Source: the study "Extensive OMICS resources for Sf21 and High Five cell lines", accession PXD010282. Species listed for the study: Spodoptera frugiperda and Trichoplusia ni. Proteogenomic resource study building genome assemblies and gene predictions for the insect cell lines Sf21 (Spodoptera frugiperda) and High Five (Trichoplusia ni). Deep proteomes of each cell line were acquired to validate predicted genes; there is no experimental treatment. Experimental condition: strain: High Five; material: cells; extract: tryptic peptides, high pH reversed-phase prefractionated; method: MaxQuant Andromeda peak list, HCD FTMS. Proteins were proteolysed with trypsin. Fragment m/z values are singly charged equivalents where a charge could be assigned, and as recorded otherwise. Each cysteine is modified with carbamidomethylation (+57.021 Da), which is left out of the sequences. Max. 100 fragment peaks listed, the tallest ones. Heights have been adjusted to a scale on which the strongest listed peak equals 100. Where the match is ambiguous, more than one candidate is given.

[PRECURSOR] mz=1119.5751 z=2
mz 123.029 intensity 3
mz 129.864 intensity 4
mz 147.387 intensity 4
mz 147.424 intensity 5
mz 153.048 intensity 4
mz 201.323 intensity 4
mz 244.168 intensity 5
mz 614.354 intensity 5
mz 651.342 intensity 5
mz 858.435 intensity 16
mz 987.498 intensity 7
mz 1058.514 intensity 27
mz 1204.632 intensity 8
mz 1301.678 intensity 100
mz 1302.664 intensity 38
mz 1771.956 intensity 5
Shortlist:
1. LFTQGYQVPPGATYTAVEAPK (60%)
Fragment assignments:
y2 244.168
y6 614.354
y13^2+ 651.342
y12 1204.632
y13 1301.678